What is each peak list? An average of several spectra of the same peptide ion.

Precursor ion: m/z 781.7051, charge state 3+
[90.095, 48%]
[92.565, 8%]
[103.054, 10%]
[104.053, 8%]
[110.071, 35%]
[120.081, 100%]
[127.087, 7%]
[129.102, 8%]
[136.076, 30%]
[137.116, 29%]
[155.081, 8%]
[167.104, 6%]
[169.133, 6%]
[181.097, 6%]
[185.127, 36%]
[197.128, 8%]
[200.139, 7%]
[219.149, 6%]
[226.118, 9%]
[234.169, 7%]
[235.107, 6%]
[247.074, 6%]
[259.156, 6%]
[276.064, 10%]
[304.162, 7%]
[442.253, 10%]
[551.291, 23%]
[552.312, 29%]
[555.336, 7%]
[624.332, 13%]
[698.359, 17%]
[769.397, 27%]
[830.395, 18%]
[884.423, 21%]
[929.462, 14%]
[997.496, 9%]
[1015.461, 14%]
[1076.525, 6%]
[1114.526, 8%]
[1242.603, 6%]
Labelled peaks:
* 104.053 = immonium M
* 110.071 = immonium H
* 120.081 = immonium F
* 136.076 = immonium Y
Assignment: KYAALCDVFVM(cam)D(cam)AFGTAH(cam)R(cam)
Assignment confidence: 15%
Other candidates: KYAALCD(cam)VFVM(cam)DAFGTAH(cam)R(cam), probability 15%; K(cam)YAALCDVFVM(cam)DAFGTAH(cam)R(cam), probability 10%; AHTTMLQVDAPYSDGRMFFR, probability 10%

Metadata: The sample was prepared from Escherichia coli. How were the ions fragmented? By HCD.